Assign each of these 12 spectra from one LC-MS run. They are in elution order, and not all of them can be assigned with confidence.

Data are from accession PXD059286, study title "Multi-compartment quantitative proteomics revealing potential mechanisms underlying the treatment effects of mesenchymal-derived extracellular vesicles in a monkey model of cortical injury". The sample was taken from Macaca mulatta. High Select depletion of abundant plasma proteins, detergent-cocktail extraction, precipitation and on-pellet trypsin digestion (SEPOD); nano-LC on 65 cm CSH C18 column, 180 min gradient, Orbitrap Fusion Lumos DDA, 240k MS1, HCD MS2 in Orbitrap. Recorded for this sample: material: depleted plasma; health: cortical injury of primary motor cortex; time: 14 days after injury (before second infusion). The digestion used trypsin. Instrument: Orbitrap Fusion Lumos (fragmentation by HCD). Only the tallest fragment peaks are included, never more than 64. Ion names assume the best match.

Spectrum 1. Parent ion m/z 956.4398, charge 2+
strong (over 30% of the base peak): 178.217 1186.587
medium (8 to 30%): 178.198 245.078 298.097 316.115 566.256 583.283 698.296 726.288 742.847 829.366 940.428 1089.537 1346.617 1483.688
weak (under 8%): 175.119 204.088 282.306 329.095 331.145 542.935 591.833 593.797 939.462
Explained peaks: 175.119 -> y1 +R, 1089.537 -> y9, 1186.587 -> y10 +P, 593.797 -> y10^2+, 1346.617 -> y11 +C(cam), 1483.688 -> y12 +H, 245.078 -> b2 +DE, 316.115 -> b3 +A, 566.256 -> b5 +IH, 726.288 -> b6 +C(cam), 698.296 -> a6, 298.097 -> internal HC(cam)
Peptide: DEAIHC(cam)PPC(cam)SEEKLAR - 90%
Mods: carbamidomethylation on C6 and carbamidomethylation on C9
Calculated monoisotopic mass: 1910.8615 Da
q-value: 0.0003

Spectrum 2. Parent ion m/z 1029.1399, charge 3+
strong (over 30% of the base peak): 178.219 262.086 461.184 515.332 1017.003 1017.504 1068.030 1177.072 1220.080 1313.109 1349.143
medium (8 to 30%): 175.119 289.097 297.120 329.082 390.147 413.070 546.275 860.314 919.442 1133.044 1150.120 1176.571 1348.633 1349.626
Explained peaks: 175.119 -> y1 +R, 515.332 -> y5, 1017.003 -> y18^2+, 1133.044 -> y20^2+ +MT, 1176.571 -> y21^2+ +S, 1220.080 -> y22^2+ +S, 1313.109 -> y23^2+ +W, 1348.633 -> y24^2+ +A, 262.086 -> b2 +TC(cam), 390.147 -> b3 +Q, 461.184 -> b4 +A, 289.097 -> internal C(cam)Q, 1017.504 -> y18^2+ M+1, 1177.072 -> y21^2+ M+1, 1349.143 -> y24^2+ M+1
Peptide: TC(cam)QAWSSMTPHSHSRTPENYPN(deam)GGLIR - 90%
Mods: carbamidomethylation on C2 and deamidation on N22
Calculated monoisotopic mass: 3084.3930 Da

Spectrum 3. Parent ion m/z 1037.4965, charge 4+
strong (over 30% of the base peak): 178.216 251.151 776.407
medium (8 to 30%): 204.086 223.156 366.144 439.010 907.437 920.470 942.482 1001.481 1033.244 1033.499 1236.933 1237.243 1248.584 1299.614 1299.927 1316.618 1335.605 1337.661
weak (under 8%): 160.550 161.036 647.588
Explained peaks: 776.407 -> y7, 920.470 -> y9 +GS, 1335.605 -> y13, 1316.618 -> y24^2+, 251.151 -> b2 +HL, 1248.584 -> b34^3+, 223.156 -> a2
Peptide: HLTSPC(cam)KDINTFVHGNRHHITAIC(cam)GDENGSPYGGNLR picked at isotope +2 - 50%

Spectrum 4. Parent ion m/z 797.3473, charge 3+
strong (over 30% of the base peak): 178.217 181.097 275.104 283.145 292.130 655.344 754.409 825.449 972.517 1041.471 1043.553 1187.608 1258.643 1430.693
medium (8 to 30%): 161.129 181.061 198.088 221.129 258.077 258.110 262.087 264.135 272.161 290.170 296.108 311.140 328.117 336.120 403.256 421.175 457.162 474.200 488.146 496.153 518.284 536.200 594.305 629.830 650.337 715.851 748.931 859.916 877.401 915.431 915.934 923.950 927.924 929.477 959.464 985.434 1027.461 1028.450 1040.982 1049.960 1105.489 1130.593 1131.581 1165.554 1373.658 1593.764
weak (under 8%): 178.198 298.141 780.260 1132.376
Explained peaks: 161.129 -> y1 +K(me), 290.170 -> y2 +E, 403.256 -> y3 +L, 518.284 -> y4 +D, 655.344 -> y5 +H, 754.409 -> y6 +V, 825.449 -> y7 +A, 972.517 -> y8 +F, 1043.553 -> y9 +A, 1130.593 -> y10 +S, 1187.608 -> y11 +G, 594.305 -> y11^2+, 1258.643 -> y12 +A, 629.830 -> y12^2+, 1373.658 -> y13 +D, 1430.693 -> y14 +G, 715.851 -> y14^2+, 1593.764 -> y15 +Y, 877.401 -> y16^2+ +C(cam), 927.924 -> y17^2+ +T, 985.434 -> y18^2+ +D, 1049.960 -> y19^2+ +E, 292.130 -> b2 +YQ, 421.175 -> b3 +E, 536.200 -> b4 +D, 272.161 -> y2-18, 275.104 -> b2-17, 780.260 -> b6-17, 264.135 -> a2, 258.110 -> internal QE, 262.087 -> internal TC(cam), 336.120 -> internal YGD, 496.153 -> internal C(cam)YGD
Peptide: YQEDTC(cam)YGDAGSAFAVHDLEK(me) - 55%; or YQEDTC(cam)YGDAGSAFAVHDLE(me)K - 35%
Too few site-determining ions to place the modification firmly.

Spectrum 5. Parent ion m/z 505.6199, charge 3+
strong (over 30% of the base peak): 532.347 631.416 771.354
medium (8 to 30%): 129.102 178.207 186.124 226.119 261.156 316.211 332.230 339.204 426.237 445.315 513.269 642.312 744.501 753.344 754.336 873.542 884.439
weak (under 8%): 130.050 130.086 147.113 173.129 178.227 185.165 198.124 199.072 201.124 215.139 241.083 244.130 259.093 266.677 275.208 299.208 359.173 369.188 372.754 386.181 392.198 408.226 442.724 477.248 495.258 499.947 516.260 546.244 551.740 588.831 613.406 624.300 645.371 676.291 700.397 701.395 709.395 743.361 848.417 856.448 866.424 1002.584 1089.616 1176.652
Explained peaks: 147.113 -> y1 +K, 275.208 -> y2 +K, 332.230 -> y3 +G, 445.315 -> y4 +L, 532.347 -> y5 +S, 266.677 -> y5^2+, 631.416 -> y6 +V, 316.211 -> y6^2+, 744.501 -> y7 +L, 372.754 -> y7^2+, 873.542 -> y8 +E, 1002.584 -> y9 +E, 1089.616 -> y10 +S, 1176.652 -> y11 +S, 588.831 -> y11^2+, 645.371 -> y12^2+ +L, 709.395 -> y13^2+ +Q, 226.119 -> b2 +PQ, 339.204 -> b3 +L, 426.237 -> b4 +S, 513.269 -> b5 +S, 642.312 -> b6 +E, 771.354 -> b7 +E, 884.439 -> b8 +L, 129.102 -> y1-18, 130.086 -> y1-17, 613.406 -> y6-18, 700.397 -> y13-18^2+, 408.226 -> b4-18, 495.258 -> b5-18, 624.300 -> b6-18, 753.344 -> b7-18, 866.424 -> b8-18, 198.124 -> a2, 743.361 -> a7, 856.448 -> a8, 499.947 -> precursor-17^3+, 173.129 -> internal LS-28, 186.124 -> internal GK, 201.124 -> internal LS, 241.083 -> internal EE-18, 259.093 -> internal EE, 299.208 -> internal LGK
Peptide: PQLSSEELVSLGKK - 99%
Mods: none
Calculated monoisotopic mass: 1513.8352 Da
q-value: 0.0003

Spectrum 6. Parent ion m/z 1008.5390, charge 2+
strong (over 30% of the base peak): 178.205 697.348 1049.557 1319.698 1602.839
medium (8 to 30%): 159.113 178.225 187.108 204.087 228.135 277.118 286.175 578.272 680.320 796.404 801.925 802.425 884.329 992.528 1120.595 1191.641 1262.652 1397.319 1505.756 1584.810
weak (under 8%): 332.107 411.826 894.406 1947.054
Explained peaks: 697.348 -> y6, 796.404 -> y7 +V, 992.528 -> y9 +PV, 1049.557 -> y10 +G, 1120.595 -> y11 +A, 1191.641 -> y12 +A, 1262.652 -> y13 +A, 1319.698 -> y14 +G, 1602.839 -> y17 +PSV, 801.925 -> y17^2+, 187.108 -> b2 +SV, 286.175 -> b3 +V, 680.320 -> y6-17, 1584.810 -> y17-18, 159.113 -> a2, 228.135 -> internal VQ, 802.425 -> y17^2+ M+1
Peptide: SVVQPSVGAAAGPVVPPC(cam)PGR(me) - 85%
Mods: carbamidomethylation on C18 and methylation on R21
Calculated monoisotopic mass: 2015.0622 Da
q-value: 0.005

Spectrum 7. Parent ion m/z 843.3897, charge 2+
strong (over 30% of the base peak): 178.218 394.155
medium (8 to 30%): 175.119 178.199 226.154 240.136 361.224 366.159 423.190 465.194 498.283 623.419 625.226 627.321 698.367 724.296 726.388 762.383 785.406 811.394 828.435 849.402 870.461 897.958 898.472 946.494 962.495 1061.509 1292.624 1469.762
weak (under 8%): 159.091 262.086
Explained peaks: 423.190 -> y3 +M(ox)EK, 762.383 -> y6 +PEI, 849.402 -> y7 +S, 962.495 -> y8 +I, 1292.624 -> y11 +AC(cam)V, 394.155 -> b3 +C(pyrocam)LH, 465.194 -> b4 +A, 625.226 -> b5 +C(cam), 724.296 -> b6 +V, 785.406 -> y7-64, 366.159 -> a3, 811.394 -> precursor-64^2+
Peptide: C(pyrocam)LHAC(cam)VISPEIM(ox)EK - 70%

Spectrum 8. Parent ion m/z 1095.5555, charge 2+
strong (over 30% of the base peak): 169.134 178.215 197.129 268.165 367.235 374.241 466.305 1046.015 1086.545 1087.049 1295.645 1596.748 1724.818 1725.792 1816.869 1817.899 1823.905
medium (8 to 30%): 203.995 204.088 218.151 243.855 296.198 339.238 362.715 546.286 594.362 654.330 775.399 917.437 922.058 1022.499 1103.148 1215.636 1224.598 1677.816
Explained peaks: 218.151 -> y2 +AK, 374.241 -> y4 +GV, 546.286 -> y6 +GD, 775.399 -> y8 +TQ, 1596.748 -> y16, 1724.818 -> y17 +Q, 1046.015 -> y21^2+, 197.129 -> b2 +VP, 296.198 -> b3 +V, 367.235 -> b4 +A, 466.305 -> b5 +V, 594.362 -> b6 +Q, 917.437 -> b9 +GE(na)D, 1816.869 -> b18, 169.134 -> a2, 339.238 -> a4, 1086.545 -> precursor-18^2+, 1087.049 -> precursor-17^2+, 268.165 -> internal PVA
Peptide: VPVAVQGEDAVQSLTQGDGVAK with a sodium ion in place of a proton (+21.982 Da); the site is not settled - 90%

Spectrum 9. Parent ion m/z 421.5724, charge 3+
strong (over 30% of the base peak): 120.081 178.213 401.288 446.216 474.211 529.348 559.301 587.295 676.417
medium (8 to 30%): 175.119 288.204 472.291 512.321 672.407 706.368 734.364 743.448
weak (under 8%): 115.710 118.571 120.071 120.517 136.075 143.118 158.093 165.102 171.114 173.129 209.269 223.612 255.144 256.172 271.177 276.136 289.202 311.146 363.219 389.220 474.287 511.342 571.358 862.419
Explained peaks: 175.119 -> y1 +R, 288.204 -> y2 +L, 401.288 -> y3 +L, 529.348 -> y4 +Q, 676.417 -> y5 +F, 311.146 -> b3 +RD(-h2o)G, 474.211 -> b4 +Y, 587.295 -> b5 +L, 734.364 -> b6 +F, 862.419 -> b7 +Q, 158.093 -> y1-17, 271.177 -> y2-17, 512.321 -> y4-17, 446.216 -> a4, 559.301 -> a5, 706.368 -> a6, 276.136 -> internal FQ, 389.220 -> internal LFQ, 120.081 -> immonium F, 136.075 -> immonium Y
Peptide: RD(-h2o)GYLFQLLR - 85%
Mods: dehydration on D2
Calculated monoisotopic mass: 1261.6931 Da
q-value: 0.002

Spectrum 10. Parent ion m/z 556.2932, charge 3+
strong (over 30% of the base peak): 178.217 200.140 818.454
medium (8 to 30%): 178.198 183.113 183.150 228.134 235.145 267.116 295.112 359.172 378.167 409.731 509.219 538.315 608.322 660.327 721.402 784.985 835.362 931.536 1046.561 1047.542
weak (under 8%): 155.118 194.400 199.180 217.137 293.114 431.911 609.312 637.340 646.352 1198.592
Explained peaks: 608.322 -> y5, 721.402 -> y6 +I, 818.454 -> y7 +P, 409.731 -> y7^2+, 931.536 -> y8 +I, 1046.561 -> y9 +D, 228.134 -> b2 +NL, 359.172 -> b3 +M, 200.140 -> a2, 267.116 -> internal MY-28, 295.112 -> internal MY, 378.167 -> internal YVD
Peptide: NLMYVDIPIVD(-h2o)HQK - 85%
Mods: dehydration on D11
Calculated monoisotopic mass: 1665.8549 Da
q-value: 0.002

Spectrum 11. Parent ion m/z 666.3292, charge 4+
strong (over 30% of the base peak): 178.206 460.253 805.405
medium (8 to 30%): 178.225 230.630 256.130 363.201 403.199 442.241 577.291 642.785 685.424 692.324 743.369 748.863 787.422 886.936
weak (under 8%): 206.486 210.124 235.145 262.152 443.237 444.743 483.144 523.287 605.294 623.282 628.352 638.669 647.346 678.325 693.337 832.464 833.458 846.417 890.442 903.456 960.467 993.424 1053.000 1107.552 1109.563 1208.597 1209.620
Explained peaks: 262.152 -> y2 +SR, 363.201 -> y3 +T, 460.253 -> y4 +P, 230.630 -> y4^2+, 628.352 -> y6 +S(-h2o)V, 743.369 -> y7 +D, 890.442 -> y8 +F, 993.424 -> b8, 642.785 -> b11^2+ +GPH, 692.324 -> b12^2+ +V, 748.863 -> b13^2+ +L, 805.405 -> b14^2+ +L, 886.936 -> b15^2+ +Y, 960.467 -> b16^2+ +F, 442.241 -> y4-18, 235.145 -> a2
Peptide: YVSHFETEGPHVLLYFDS(-h2o)VPTSR - 75%; or YVSHFETEGPHVLLYFD(-h2o)SVPTSR - 15%
Too few site-determining ions to place the modification firmly.

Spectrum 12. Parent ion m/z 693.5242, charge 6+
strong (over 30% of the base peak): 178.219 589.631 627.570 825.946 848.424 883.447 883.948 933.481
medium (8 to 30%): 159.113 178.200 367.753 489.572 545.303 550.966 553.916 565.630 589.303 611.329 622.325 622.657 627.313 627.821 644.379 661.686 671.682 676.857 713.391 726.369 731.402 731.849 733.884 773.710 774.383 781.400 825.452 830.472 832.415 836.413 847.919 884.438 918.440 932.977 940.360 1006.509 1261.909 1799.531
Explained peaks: 611.329 -> y11^2+, 774.383 -> y13^2+ +YY, 847.919 -> y14^2+ +F, 883.447 -> y15^2+ +A, 589.303 -> y15^3+, 932.977 -> y16^2+ +V, 622.325 -> y16^3+, 1006.509 -> y17^2+ +F, 545.303 -> b5, 644.379 -> b6 +V, 731.402 -> b7 +S, 830.472 -> b8 +V, 825.452 -> b15^2+, 713.391 -> b7-18, 781.400 -> b14-17^2+, 622.657 -> y16^3+ M+1, 825.946 -> b15^2+ M+1, 848.424 -> y14^2+ M+1, 883.948 -> y15^2+ M+1, 933.481 -> y16^2+ M+1
Peptide: RTVTSVSVFVDHHLAPSFYFVAFYYHGDRPVANSLR picked at isotope +1 - 90%
Mods: none
Calculated monoisotopic mass: 4154.0915 Da
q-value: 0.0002